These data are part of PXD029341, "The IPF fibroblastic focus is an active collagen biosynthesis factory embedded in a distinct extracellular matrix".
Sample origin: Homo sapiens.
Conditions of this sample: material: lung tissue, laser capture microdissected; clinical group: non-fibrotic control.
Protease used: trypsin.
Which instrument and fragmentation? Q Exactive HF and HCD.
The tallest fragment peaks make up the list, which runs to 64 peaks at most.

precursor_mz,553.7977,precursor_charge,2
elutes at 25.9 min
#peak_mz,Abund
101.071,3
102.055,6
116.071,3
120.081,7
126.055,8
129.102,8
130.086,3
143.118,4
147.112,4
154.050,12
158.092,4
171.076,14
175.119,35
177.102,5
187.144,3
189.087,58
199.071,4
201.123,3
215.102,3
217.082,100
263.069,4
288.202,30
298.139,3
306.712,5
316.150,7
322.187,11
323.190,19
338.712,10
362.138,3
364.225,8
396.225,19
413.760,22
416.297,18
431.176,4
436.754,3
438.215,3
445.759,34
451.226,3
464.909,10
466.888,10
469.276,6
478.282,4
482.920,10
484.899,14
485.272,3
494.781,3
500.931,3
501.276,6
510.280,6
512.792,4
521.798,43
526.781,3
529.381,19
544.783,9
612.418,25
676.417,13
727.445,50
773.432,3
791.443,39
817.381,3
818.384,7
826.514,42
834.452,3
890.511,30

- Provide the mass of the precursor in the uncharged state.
  1105.581 Da, obtained as 2 × (m/z − 1.00728).

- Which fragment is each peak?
  * 102.055 = E immonium
* 158.092 = y1-NH3
* 175.119 = y1
* 189.087 = a2
* 199.071 = b2-H2O
* 215.102 = VD internal
* 217.082 = b2
* 263.069 = DM(ox) internal
* 288.202 = y2
* 298.139 = b3-H2O
* 306.712 = y5-CH4SO^2
* 316.150 = b3
* 338.712 = y5^2
* 362.138 = VDM(ox) internal
* 364.225 = y6-CH4SO^2
* 396.225 = y6^2
* 413.760 = y7-CH4SO^2
* 416.297 = y3
* 431.176 = b4
* 436.754 = y7-H2O^2
* 445.759 = y7^2
* 478.282 = y8-CH4SO^2
* 501.276 = y8-H2O^2
* 510.280 = y8^2
* 521.798 = parent-CH4SO^2
* 529.381 = y4
* 612.418 = y5-CH4SO
* 676.417 = y5
* 727.445 = y6-CH4SO
* 773.432 = y6-H2O
* 791.443 = y6
* 826.514 = y7-CH4SO
* 890.511 = y7

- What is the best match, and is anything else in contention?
  SEVDM(ox)LKIR (0.99)

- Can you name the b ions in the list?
  b2, b3 and b4.

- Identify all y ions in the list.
  y1, y2, y3, y4, y5, y6, y7 and y8.

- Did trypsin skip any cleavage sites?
  The chain stayed uncut after K7, which makes 1.

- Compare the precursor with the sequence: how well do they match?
  The error is +0.6 ppm relative to the theoretical m/z of 553.7973.